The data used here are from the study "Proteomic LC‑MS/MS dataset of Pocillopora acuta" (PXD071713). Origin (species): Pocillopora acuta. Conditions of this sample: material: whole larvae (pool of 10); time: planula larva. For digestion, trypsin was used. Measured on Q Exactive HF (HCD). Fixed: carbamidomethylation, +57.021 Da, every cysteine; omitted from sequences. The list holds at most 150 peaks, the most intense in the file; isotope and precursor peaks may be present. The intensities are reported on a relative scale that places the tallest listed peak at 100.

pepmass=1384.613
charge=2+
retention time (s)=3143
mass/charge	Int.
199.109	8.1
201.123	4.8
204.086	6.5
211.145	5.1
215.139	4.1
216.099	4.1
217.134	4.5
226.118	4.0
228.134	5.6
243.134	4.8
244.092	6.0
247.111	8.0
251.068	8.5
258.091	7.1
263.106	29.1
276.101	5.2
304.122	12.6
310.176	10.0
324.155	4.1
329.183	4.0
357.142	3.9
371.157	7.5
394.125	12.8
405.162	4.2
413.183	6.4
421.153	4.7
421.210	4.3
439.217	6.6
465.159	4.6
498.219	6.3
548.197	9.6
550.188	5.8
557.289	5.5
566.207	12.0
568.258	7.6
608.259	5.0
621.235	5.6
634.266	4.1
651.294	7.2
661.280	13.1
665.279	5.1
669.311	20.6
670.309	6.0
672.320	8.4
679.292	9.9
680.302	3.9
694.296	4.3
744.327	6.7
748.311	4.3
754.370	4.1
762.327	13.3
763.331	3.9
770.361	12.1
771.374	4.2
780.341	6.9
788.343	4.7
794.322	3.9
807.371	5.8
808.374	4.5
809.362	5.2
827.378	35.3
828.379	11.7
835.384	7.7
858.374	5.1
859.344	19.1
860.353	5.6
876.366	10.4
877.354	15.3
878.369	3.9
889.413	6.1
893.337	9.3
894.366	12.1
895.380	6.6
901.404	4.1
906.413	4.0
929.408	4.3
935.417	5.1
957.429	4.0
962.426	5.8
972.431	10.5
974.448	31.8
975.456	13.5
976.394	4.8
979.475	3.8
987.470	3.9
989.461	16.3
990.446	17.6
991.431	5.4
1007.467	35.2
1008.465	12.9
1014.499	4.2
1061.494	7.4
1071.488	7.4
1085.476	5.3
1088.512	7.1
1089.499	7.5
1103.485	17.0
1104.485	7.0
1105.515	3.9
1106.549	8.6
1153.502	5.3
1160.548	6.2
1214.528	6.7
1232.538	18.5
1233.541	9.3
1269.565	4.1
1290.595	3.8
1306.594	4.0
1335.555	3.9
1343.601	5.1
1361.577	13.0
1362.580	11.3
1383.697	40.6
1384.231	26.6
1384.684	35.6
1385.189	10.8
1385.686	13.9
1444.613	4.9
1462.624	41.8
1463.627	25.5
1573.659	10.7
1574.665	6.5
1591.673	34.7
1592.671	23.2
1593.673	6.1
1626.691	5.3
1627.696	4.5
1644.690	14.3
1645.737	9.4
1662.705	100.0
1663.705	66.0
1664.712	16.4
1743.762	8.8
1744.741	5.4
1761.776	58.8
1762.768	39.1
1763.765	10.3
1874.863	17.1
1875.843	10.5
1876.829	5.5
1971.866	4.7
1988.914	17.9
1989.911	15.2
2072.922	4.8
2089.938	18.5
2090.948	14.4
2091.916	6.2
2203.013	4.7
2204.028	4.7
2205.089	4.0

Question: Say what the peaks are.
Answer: 215.14 = internal LT | 216.10 = internal TN | 228.13 = internal NL | 310.18 = y2 | 329.18 = internal LTN | 394.13 = internal YDD | 421.21 = y3-H2O | 439.22 = y3 | 465.16 = internal AYDD | 548.20 = b5-H2O | 566.21 = b5 | 568.26 = y4 | 651.29 = y5-H2O | 661.28 = b6-H2O | 669.31 = y5 | 670.31 = y5 13C | 679.29 = b6 | 680.30 = b6 13C | 762.33 = b7-H2O | 763.33 = b7-H2O 13C | 770.36 = y6 | 780.34 = b7 | 809.36 = y7-H2O | 827.38 = y7 | 828.38 = y7 13C | 876.37 = b8-H2O | 877.35 = b8-NH3 | 894.37 = b8 | 929.41 = y16-NH3^2+ | 957.43 = y8-NH3 | 974.45 = y8 | 975.46 = y8 13C | 979.48 = a9 | 989.46 = b9-H2O | 990.45 = b9-NH3 | 1007.47 = b9 | 1008.47 = b9 13C | 1085.48 = y9-H2O | 1088.51 = b10-H2O | 1089.50 = b10-NH3 | 1103.49 = y9 | 1104.49 = y9 13C | 1106.55 = b10 | 1160.55 = b11-NH3 | 1214.53 = y10-H2O | 1232.54 = y10 | 1233.54 = y10 13C | 1306.59 = b12 | 1361.58 = y11 | 1362.58 = y11 13C | 1444.61 = y12-H2O | 1462.62 = y12 | 1463.63 = y12 13C | 1573.66 = y13-H2O | 1574.67 = y13-H2O 13C | 1591.67 = y13 | 1592.67 = y13 13C | 1593.67 = y13 13C2 | 1644.69 = y14-H2O | 1662.71 = y14 | 1663.71 = y14 13C | 1664.71 = y14 13C2 | 1743.76 = y15-H2O | 1744.74 = y15-NH3 | 1761.78 = y15 | 1762.77 = y15 13C | 1763.77 = y15 13C2 | 1874.86 = y16 | 1971.87 = y17-NH3 | 1988.91 = y17 | 1989.91 = y17 13C | 2072.92 = y18-NH3 | 2089.94 = y18 | 2090.95 = y18 13C | 2203.01 = y19 | 2204.03 = y19 13C

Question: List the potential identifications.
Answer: TAYDDLTNLVAETEEEFGTTEEYK
Assignment confidence: secure